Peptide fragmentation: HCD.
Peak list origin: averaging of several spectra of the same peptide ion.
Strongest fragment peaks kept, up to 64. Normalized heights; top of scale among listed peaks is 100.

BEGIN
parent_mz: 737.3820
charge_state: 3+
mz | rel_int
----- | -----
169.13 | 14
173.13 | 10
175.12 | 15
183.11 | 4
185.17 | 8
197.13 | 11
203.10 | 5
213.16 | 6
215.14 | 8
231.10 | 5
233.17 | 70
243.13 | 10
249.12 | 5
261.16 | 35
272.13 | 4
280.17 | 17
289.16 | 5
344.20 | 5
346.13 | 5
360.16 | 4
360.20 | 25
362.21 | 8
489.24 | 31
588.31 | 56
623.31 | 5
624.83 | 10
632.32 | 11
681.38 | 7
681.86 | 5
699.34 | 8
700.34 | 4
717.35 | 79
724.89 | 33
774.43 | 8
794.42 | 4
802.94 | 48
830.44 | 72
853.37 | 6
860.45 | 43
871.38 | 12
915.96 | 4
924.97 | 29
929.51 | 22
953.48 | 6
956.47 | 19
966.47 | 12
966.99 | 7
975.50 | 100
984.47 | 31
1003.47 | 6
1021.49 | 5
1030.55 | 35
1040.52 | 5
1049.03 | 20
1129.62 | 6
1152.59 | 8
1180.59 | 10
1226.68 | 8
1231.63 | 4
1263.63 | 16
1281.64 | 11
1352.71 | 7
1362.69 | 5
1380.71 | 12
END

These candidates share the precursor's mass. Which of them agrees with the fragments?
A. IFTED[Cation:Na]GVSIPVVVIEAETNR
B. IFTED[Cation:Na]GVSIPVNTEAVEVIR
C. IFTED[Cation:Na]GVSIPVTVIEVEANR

Answer: C, IFTED[Cation:Na]GVSIPVTVIEVEANR.

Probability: 0.99
Peak assignments:
int. PV-CO: 169.13
y1: 175.12
int. VI-CO: 185.17
int. PV: 197.13
int. TE-CO: 203.10
int. VI: 213.16
int. IE-CO: 215.14
int. TE: 231.10
a2: 233.17
int. IE: 243.13
int. FT: 249.12
b2: 261.16
y2-NH3: 272.13
y2: 289.16
b3-H2O: 344.20
y3: 360.20
b3: 362.21
y4: 489.24
y5: 588.31
y6-H2O: 699.34
y6-H2O 13C: 700.34
y6: 717.35
y7: 830.44
b8-H2O: 853.37
y16++: 860.45
b8: 871.38
y17-H2O++: 915.96
y17++: 924.97
y8: 929.51
a9: 956.47
y18-NH3++: 966.99
y18++: 975.50
b9: 984.47
y9: 1030.55
y19-NH3++: 1040.52
y19++: 1049.03
y10: 1129.62
a11: 1152.59
b11: 1180.59
y11: 1226.68
b12-H2O: 1263.63
b12: 1281.64
a13: 1352.71
b13-H2O: 1362.69
b13: 1380.71